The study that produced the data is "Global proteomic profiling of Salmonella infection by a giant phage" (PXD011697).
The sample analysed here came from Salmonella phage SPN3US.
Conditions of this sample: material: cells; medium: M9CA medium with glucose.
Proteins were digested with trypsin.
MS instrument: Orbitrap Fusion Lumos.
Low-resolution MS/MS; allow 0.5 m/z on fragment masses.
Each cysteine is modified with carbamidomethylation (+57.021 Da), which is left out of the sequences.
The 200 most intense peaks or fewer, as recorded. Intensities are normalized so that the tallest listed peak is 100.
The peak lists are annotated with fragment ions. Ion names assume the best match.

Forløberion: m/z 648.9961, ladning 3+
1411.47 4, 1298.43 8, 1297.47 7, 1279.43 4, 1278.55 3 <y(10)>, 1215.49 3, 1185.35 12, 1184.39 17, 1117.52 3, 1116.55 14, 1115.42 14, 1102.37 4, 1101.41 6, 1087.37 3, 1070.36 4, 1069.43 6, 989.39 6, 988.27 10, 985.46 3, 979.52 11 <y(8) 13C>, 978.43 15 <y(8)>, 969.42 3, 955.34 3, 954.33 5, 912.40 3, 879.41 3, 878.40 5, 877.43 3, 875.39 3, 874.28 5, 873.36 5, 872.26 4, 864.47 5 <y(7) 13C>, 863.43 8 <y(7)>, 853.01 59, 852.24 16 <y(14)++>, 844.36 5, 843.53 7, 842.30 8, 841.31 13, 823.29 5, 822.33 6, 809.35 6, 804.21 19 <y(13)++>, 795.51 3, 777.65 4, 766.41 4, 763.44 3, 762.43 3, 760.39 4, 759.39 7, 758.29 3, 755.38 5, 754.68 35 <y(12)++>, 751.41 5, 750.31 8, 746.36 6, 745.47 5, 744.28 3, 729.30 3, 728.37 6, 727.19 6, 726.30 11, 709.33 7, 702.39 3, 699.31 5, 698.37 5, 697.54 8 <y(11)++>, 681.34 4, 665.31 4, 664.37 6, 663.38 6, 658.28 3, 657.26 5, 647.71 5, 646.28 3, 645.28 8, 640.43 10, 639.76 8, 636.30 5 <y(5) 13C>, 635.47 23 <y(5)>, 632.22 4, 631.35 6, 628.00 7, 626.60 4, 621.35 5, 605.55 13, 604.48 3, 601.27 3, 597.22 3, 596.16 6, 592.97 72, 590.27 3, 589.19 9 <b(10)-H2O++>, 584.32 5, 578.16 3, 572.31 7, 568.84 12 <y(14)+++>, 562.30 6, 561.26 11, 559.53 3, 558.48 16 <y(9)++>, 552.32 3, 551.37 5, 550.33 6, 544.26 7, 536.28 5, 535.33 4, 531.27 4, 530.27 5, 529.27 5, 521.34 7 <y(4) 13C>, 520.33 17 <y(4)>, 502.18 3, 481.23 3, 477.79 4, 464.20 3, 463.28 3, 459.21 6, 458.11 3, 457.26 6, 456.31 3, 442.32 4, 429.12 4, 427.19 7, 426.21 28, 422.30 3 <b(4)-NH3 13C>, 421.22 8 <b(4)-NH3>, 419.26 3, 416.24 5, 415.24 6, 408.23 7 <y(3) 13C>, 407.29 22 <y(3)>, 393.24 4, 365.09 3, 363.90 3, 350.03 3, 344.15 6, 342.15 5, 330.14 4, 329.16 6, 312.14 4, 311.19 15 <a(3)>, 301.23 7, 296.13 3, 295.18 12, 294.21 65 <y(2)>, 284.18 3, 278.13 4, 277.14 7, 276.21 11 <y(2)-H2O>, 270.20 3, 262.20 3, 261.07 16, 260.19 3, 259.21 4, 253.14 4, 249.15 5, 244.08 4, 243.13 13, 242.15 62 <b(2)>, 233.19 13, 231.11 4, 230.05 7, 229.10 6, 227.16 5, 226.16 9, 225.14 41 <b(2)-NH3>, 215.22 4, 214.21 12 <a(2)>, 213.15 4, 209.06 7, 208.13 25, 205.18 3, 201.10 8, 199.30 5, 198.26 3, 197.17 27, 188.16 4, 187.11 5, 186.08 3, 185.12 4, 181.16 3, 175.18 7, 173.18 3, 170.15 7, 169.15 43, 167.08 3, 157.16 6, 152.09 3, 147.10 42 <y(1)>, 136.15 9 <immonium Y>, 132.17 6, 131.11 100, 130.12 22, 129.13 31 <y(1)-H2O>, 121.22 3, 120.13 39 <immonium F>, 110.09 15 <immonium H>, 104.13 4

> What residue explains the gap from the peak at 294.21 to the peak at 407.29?
It works out to 113.08, which fits leucine or isoleucine (L/I) (residue mass 113.08).

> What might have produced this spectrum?
LQPVNDYHDIDDILFK, 0.99